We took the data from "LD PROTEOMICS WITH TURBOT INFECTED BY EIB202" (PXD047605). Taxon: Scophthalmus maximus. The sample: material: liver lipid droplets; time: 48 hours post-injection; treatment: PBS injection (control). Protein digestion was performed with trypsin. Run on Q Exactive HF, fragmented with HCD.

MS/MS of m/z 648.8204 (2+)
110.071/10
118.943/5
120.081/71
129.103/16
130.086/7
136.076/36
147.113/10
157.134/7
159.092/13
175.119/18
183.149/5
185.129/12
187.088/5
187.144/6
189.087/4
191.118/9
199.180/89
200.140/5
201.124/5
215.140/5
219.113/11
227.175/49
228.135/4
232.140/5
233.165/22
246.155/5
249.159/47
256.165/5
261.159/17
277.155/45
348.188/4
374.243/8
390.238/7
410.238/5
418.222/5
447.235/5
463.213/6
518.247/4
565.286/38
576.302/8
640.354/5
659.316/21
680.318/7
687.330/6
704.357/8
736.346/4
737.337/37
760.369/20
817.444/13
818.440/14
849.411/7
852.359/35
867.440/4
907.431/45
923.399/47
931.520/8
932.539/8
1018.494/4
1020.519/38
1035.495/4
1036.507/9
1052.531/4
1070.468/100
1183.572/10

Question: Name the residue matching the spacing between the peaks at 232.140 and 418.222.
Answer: Gap: 186.082 | Match: tryptophan (W) | Residue mass: 186.079

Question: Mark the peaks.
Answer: {"F immonium": 120.081, "W immonium": 159.092, "y1": 175.119, "internal FA-CO": 191.118, "a2": 199.180, "internal FA": 219.113, "b2": 227.175, "y2": 232.140, "internal IF-CO": 233.165, "internal IF": 261.159, "b3": 374.243, "y3": 418.222, "y4": 565.286, "y5": 680.318, "y6": 737.337, "y7": 852.359, "y8": 923.399, "y9": 1070.468}

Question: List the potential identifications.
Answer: IIFADGN[Deamidated]FWGR
Conf.: 0.99

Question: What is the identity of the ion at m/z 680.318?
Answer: m/z 680.318, ion y5, the last 5 residues (NFWGR), charge 1+.

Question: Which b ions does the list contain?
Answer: b2 and b3.